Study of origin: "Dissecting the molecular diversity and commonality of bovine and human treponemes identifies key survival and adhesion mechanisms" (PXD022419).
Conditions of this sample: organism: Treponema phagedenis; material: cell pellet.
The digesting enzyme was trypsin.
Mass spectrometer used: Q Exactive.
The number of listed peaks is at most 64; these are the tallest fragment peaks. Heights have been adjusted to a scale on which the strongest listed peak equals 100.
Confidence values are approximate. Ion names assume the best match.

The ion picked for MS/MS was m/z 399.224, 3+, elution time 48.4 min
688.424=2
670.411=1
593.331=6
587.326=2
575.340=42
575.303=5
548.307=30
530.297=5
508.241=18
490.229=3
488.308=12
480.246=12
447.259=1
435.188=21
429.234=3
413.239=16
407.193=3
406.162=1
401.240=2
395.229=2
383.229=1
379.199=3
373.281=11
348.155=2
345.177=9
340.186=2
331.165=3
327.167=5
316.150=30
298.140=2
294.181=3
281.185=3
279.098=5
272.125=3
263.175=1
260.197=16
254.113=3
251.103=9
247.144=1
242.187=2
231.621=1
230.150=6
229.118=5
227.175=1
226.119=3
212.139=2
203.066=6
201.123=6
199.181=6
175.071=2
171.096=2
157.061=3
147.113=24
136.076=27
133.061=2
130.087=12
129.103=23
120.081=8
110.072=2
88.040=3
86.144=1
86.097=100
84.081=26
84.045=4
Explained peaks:
84.081: imm. K-NH3
86.097: imm. L/I
88.040: imm. D
129.103: y1-H2O
130.087: y1-NH3
136.076: imm. Y
147.113: y1
175.071: int. SD-CO
199.181: int. LI-CO
201.123: int. LS
203.066: int. SD
212.139: b2-H2O
227.175: int. LI
229.118: int. DL
230.150: b2
242.187: y2-H2O
251.103: int. DY-CO
260.197: y2
279.098: int. DY
298.140: int. LSD-H2O
316.150: int. LSD
327.167: b3-H2O
345.177: b3
373.281: y3
407.193: int. KDY
429.234: int. LSDL
480.246: a4
488.308: y4
490.229: b4-H2O
508.241: b4
575.340: y5
670.411: y6-H2O
688.424: y6
Interpretation: TKDYLSDLIK
Est. probability: 99%
Mods: none
Formula: C54H90N12O18
Calculated monoisotopic mass: 1194.6496 Da
Explained intensity: 75%
Observed mass: 1194.650 Da